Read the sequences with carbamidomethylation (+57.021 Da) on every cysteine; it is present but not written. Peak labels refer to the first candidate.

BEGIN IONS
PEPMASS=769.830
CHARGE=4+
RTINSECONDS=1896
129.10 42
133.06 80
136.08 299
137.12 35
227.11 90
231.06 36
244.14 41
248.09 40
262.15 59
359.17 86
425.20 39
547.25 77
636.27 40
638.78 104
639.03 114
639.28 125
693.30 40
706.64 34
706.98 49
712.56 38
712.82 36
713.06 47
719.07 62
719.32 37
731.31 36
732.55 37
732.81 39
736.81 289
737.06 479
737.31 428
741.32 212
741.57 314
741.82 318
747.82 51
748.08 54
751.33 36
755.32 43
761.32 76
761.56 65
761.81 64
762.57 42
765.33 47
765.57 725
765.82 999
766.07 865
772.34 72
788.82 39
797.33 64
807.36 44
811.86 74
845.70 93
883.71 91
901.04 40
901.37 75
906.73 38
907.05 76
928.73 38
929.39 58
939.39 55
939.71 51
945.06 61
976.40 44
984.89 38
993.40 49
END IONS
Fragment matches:
mz,ion
133.06,y1 +N
248.09,y2 +D
797.33,y13^2+
993.40,y17^2+
945.06,y24^3+
244.14,b2 +SR
359.17,b3 +D
636.27,b5 +YN
693.30,b6 +G
425.20,b7^2+ +R
547.25,b14^3+
706.64,b19^3+
231.06,y2-NH3
788.82,y13-NH3^2+
984.89,y17-NH3^2+
227.11,b2-NH3
811.86,b14-NH3^2+
765.33,prec-H2O^4+
765.57,prec-NH3^4+
136.08,immonium Y
706.98,b19^3+ isotope
765.82,prec-NH3^4+ isotope
766.07,prec-NH3^4+ 2nd isotope
Suggested sequence: SRDYNGRNQGGYDRYSGGNYRDNYDN (0.90)
Modified residues: none
Calculated mass: 3075.2840 Da
Matched intensity: 49%
Bonds covered: 11 of 25
Protein's organism: Homo sapiens
Measured neutral mass: 3075.291 Da
Order not fixed by the main ion series: S1-R2, Y4-N5, N8-Q9, G10-D13, Y15-N19, Y20-Y24

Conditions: The sample was taken from Homo sapiens. Recorded for this sample: material: breast tumour tissue (FFPE) spiked with super-SILAC mix. Fragmented using HCD.